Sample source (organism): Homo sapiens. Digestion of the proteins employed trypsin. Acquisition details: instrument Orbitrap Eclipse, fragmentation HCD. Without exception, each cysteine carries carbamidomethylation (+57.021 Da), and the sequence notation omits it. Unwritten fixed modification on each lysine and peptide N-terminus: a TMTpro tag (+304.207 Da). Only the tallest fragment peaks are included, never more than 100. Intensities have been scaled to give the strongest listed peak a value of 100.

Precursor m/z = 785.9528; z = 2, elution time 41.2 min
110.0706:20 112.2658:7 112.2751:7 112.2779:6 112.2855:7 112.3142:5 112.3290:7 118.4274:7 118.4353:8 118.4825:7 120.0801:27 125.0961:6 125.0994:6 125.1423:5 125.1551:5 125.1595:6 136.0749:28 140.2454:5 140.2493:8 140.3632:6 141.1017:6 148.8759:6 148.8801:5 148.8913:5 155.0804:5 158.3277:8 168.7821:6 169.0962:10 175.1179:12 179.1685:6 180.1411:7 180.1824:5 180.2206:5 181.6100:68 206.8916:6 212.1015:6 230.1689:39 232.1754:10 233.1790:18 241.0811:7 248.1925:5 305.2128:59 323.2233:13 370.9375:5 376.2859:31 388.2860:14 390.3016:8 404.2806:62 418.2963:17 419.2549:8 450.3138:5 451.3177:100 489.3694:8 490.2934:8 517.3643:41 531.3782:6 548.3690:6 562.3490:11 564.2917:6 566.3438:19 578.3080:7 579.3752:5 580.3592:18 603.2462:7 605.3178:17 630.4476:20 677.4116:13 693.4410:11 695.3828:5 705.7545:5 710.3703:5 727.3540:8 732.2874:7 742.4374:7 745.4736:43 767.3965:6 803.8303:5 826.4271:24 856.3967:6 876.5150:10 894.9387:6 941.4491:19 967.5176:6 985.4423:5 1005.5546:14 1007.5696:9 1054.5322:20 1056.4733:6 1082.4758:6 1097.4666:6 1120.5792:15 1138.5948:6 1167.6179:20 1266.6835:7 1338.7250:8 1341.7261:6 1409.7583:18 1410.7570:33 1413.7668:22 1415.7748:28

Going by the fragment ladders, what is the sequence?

Precursor (2+) at m/z 785.9528: neutral mass 1569.891 Da.

Reading from the C-terminal end, the y series starts at water plus a proton (19.018):
y1 451.3177: +432.2999 = K(+304.21)
y2 566.3438: +115.0261 = D
y3 695.3828: +129.0390 = E
y4 826.4271: +131.0443 = M
y5 941.4491: +115.0220 = D
y6 1054.5322: +113.0831 = L/I
y7 1167.6179: +113.0857 = L/I
From the last y ion to the intact peptide (MH+): 403.28 = V with the terminal +304.21

The b series is read from the N-terminus and starts from a proton (1.007):
b1 404.2806: +403.2733 = V with the terminal +304.21
b2 517.3643: +113.0837 = L/I
b3 630.4476: +113.0833 = L/I
b4 745.4736: +115.0260 = D
b5 876.5150: +131.0414 = M
b6 1005.5546: +129.0396 = E
b7 1120.5792: +115.0246 = D
MH+ - H2O - last b ion: 432.31 = K(+304.21)

The match is VILDMEDK (calculated mass 1569.893 Da). The masses do not tell L from I, so that choice is not read from the ladders.

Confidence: 0.99
Peaks accounted for: 451.32 [y1], 566.34 [y2], 695.38 [y3], 826.43 [y4], 941.45 [y5], 1054.53 [y6], 1167.62 [y7], 404.28 [b1], 517.36 [b2], 630.45 [b3], 745.47 [b4], 876.52 [b5], 1005.55 [b6], 1120.58 [b7], 376.29 [a1], 489.37 [a2], 305.21 [intact tag]